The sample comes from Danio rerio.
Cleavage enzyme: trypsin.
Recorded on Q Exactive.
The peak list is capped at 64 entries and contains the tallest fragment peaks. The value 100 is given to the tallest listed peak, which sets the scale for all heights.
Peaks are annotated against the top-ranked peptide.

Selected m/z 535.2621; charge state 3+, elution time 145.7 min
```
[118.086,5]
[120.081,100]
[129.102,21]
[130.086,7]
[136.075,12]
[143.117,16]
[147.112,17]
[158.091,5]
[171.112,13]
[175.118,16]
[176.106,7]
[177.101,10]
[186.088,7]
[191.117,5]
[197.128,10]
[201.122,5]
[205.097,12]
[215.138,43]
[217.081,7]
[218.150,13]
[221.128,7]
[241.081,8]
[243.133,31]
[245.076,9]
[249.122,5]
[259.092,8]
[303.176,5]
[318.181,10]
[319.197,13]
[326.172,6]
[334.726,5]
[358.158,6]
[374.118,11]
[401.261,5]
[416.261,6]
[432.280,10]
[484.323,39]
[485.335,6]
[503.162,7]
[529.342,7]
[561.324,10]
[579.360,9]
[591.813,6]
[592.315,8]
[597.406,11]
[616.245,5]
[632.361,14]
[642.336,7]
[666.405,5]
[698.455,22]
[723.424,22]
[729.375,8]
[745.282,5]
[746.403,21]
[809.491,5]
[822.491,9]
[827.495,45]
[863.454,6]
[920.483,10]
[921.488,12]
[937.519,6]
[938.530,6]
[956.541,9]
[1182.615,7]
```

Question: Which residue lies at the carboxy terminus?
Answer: Lysine, written K.

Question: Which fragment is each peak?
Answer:
147.112 y1 +K
218.150 y2 +A
319.197 y3 +T
432.280 y4 +L
561.324 y5 +E
632.361 y6 +A
746.403 y7 +N
243.133 b2 +LE
358.158 b3 +D
616.245 b5 +EE
745.282 b6 +E
129.102 y1-H2O
130.086 y1-NH3
201.122 y2-NH3
729.375 y7-NH3
215.138 a2
374.118 int. EDE
503.162 int. EDEE

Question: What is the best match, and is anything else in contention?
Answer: LEDEEEINAELTAK
Confidence: high
Probable second peptide in the scan: VAFTGSTDVGHLIQR (3+), giving b2 171.112, y1 175.118, y2 303.176, b3 318.181, y3 416.261, y4 529.342, y5 666.405, y6 723.424, y7 822.491, y8 937.519, y11 1182.615